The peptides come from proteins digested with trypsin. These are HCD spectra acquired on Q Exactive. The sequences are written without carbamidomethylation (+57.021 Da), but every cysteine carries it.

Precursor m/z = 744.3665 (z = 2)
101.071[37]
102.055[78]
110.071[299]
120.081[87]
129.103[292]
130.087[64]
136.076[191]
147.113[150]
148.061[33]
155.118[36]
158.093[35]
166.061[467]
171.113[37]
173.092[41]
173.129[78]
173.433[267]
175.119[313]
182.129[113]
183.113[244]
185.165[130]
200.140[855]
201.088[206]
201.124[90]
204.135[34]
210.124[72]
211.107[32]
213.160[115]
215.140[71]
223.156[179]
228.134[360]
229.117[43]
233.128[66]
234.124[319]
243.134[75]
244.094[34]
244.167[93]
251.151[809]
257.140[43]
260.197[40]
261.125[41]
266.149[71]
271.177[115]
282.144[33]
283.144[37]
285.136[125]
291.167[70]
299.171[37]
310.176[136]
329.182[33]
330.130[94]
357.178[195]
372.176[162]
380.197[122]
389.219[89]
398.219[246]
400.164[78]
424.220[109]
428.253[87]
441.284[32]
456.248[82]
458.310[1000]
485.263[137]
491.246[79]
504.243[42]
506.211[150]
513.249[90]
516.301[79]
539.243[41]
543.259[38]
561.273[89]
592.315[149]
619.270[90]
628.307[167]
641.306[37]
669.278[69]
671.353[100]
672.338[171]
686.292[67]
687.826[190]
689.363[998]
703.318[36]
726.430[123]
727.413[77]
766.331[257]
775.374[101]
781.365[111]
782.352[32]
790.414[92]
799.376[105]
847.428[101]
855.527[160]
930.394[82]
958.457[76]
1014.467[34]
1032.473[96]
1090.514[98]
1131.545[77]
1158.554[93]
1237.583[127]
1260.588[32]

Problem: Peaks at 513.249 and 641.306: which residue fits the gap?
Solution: A gap of 128.057 fits glutamine (Q), residue mass 128.059.

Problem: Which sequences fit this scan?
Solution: IHFDQGTPPANYK [near certain]

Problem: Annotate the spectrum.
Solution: [(689.363, "y6"), (251.151, "b2"), (110.071, "H immonium"), (129.103, "y1-H2O"), (398.219, "b3"), (136.076, "Y immonium"), (687.826, "y12^2"), (223.156, "a2"), (672.338, "y6-NH3"), (147.113, "y1"), (592.315, "y5"), (310.176, "y2"), (1237.583, "y11"), (380.197, "internal PPAN"), (781.365, "b7-H2O"), (424.220, "y3"), (799.376, "b7"), (847.428, "y8"), (1090.514, "y10"), (790.414, "y7"), (513.249, "b4"), (120.081, "F immonium"), (400.164, "internal HFD"), (958.457, "y9-NH3"), (266.149, "internal PPA"), (130.087, "y1-NH3"), (543.259, "internal PPANY"), (641.306, "b5"), (101.071, "Q immonium"), (782.352, "b7-NH3")]

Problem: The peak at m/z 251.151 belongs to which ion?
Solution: Assignment for m/z 251.151: b2, i.e. the first 2 residues (IH), charge 1+.